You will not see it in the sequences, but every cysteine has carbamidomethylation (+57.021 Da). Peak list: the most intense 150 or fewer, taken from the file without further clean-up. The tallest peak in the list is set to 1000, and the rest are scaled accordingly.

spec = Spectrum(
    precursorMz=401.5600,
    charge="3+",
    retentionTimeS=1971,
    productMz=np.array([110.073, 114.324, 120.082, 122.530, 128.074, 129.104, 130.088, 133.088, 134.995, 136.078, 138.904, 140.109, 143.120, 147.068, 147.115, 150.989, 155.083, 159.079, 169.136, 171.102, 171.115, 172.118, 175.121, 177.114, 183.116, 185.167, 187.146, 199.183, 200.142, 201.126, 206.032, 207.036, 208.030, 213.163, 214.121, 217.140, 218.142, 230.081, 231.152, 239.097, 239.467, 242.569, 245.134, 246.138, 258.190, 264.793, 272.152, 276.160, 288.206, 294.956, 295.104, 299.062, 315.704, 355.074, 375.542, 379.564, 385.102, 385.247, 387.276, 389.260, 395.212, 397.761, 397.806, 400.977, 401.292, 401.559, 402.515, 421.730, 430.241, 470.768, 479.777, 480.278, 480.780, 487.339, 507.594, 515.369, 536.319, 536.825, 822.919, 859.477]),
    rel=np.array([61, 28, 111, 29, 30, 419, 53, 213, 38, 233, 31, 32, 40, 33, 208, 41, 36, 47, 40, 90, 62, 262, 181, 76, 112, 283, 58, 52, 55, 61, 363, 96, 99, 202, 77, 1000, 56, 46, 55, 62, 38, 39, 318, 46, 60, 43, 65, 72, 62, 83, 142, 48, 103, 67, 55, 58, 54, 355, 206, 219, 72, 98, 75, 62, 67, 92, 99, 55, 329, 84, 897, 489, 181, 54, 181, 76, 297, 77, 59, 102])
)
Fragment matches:
- y1, 175.121
- internal-LV-CO, 185.167
- internal-LV, 213.163
- internal-VN, 214.121
- a2, 217.140
- a2 13C, 218.142
- internal-ND, 230.081
- b2, 245.134
- b2 13C, 246.138
- y4^2+, 258.190
- y2, 288.206
- y5^2+, 315.704
- y3, 387.276
- precursor^3+, 401.559
- y7-NH3^2+, 421.730
- y7^2+, 430.241
- y8-H2O^2+, 470.768
- y8^2+, 479.777
- y8^2+ 13C, 480.278
- y8^2+ 13C2, 480.780
- y4, 515.369
- y9^2+, 536.319
- y9^2+ 13C, 536.825
- y7, 859.477
Proposed peptide: MLVNDN(+0.98)KVLR
Estimated probability: 90%
Lower-ranked matches: MLVN(+0.98)DNKVLR [10%]
Modified residues: deamidation on N6
Error: +7.7 ppm
Cleavages seen: 8 of 9
Source protein: EF-hand domain-containing protein 1 (EFHC1, Q5JVL4)
Residues: 412-421
Order not fixed by the main ion series: N4-D5

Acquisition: Derived from Homo sapiens. Digestion protease: trypsin. Note that fragmentation was by HCD.